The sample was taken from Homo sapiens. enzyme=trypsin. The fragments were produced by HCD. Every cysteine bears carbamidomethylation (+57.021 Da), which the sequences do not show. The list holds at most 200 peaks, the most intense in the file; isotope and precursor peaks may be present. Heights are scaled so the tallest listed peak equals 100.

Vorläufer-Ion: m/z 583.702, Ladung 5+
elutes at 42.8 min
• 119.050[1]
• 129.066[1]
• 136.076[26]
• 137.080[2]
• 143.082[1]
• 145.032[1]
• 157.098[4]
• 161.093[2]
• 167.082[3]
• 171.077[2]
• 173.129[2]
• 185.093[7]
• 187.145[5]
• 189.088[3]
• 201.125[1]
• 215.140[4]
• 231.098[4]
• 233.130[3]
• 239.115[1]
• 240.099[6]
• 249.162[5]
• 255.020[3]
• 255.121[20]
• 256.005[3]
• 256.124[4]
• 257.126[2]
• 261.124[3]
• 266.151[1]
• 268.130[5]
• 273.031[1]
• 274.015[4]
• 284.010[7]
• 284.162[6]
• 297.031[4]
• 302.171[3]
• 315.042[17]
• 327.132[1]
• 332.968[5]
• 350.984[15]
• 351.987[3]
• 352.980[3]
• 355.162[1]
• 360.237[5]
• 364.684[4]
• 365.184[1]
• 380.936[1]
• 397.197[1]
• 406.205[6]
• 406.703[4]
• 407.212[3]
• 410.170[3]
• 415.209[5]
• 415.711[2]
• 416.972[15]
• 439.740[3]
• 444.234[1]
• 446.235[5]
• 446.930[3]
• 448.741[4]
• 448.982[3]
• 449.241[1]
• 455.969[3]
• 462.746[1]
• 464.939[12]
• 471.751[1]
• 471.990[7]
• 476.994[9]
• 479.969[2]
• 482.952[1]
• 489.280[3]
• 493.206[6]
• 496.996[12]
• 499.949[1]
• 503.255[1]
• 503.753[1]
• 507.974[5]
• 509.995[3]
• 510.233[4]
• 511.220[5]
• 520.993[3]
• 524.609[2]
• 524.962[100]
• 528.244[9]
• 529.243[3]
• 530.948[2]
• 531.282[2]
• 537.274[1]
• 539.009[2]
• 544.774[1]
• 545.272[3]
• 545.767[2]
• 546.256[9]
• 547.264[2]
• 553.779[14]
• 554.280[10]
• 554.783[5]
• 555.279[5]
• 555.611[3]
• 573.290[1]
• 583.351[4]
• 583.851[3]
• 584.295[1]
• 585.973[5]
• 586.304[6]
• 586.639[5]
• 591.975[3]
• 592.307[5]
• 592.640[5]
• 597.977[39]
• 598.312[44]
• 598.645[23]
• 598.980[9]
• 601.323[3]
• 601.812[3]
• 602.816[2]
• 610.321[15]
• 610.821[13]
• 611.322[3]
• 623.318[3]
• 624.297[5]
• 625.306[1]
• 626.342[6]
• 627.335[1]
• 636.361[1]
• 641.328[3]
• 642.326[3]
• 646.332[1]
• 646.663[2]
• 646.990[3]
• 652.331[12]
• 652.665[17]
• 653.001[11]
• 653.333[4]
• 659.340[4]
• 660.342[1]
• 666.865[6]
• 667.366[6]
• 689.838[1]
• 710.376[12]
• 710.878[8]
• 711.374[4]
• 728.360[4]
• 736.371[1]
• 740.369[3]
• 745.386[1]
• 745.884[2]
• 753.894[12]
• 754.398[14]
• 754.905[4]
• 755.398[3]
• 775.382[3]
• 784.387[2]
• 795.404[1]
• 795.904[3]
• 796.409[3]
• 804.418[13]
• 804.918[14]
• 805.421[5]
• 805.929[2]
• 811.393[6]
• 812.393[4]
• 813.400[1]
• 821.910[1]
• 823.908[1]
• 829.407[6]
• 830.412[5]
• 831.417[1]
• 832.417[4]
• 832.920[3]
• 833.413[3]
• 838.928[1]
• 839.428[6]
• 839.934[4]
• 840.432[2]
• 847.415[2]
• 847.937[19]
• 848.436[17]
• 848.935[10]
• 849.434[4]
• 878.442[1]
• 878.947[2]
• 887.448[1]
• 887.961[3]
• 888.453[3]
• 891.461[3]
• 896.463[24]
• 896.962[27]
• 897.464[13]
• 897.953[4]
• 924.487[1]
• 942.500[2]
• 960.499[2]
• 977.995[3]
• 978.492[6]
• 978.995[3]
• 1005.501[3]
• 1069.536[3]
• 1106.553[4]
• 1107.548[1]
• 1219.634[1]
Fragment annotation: 360.237: y3, 489.280: y4, 626.342: y5, 754.398: y6, 891.461: y7, 446.235: y7^2+, 1005.501: y8, 503.255: y8^2+, 1106.553: y9, 553.779: y9^2+, 1219.634: y10, 610.321: y10^2+, 666.865: y11^2+, 710.376: y12^2+, 753.894: y13^2+, 804.418: y14^2+, 847.937: y15^2+, 896.463: y16^2+, 597.977: y16^3+, 977.995: y17^2+, 652.331: y17^3+, 546.256: b5, 659.340: b6, 847.415: b8, 960.499: b9, 544.774: y9-18^2+, 545.272: y9-17^2+, 601.323: y10-18^2+, 601.812: y10-17^2+, 745.386: y13-17^2+, 795.904: y14-17^2+, 838.928: y15-18^2+, 839.428: y15-17^2+, 887.448: y16-18^2+, 239.115: b2-18, 240.099: b2-17, 327.132: b3-17, 528.244: b5-18, 641.328: b6-18, 728.360: b7-18, 829.407: b8-18, 942.500: b9-18, 157.098: int. PS-28, 161.093: int. ST-28, 167.082: int. PS-18, 171.077: int. ST-18, 173.129: int. LS-28, 185.093: int. PS, 187.145: int. TL-28, 189.088: int. ST, 201.125: int. LS, 215.140: int. TL, 233.130: int. YP-28, 261.124: int. YP, 284.162: int. TLS-18, 302.171: int. TLS, 573.290: int. PSTSSL, 136.076: Y immonium, 137.080: Y immonium isotope, 503.753: y8^2+ isotope, 529.243: b5-18 isotope, 547.264: b5 isotope, 554.280: y9^2+ isotope, 554.783: y9^2+ 2nd isotope, 555.279: y9^2+ 3rd isotope, 598.312: y16^3+ isotope, 598.645: y16^3+ 2nd isotope, 598.980: y16^3+ 3rd isotope, 610.821: y10^2+ isotope, 611.322: y10^2+ 2nd isotope, 642.326: b6-18 isotope, 652.665: y17^3+ isotope, 653.001: y17^3+ 2nd isotope, 653.333: y17^3+ 3rd isotope, 660.342: b6 isotope, 667.366: y11^2+ isotope, 710.878: y12^2+ isotope, 711.374: y12^2+ 2nd isotope, 755.398: y6 isotope, 796.409: y14-17^2+ isotope, 804.918: y14^2+ isotope, 805.421: y14^2+ 2nd isotope, 805.929: y14^2+ 3rd isotope, 830.412: b8-18 isotope, 831.417: b8-18 2nd isotope, 839.934: y15-17^2+ isotope, 840.432: y15-17^2+ 2nd isotope, 848.436: y15^2+ isotope, 848.935: y15^2+ 2nd isotope, 849.434: y15^2+ 3rd isotope, 896.962: y16^2+ isotope, 897.464: y16^2+ 2nd isotope, 978.492: y17^2+ isotope, 978.995: y17^2+ 2nd isotope, 1107.548: y9 isotope
Suggested sequence: QQSTTLSTLYPSTSSLLTNHQHEGRK
Match probability: 99%
Chemical formula: C123H200N38O44 | Calculated mass: 2913.4581 Da | Intensity explained: 58% | Precursor neutral mass: 2913.474 Da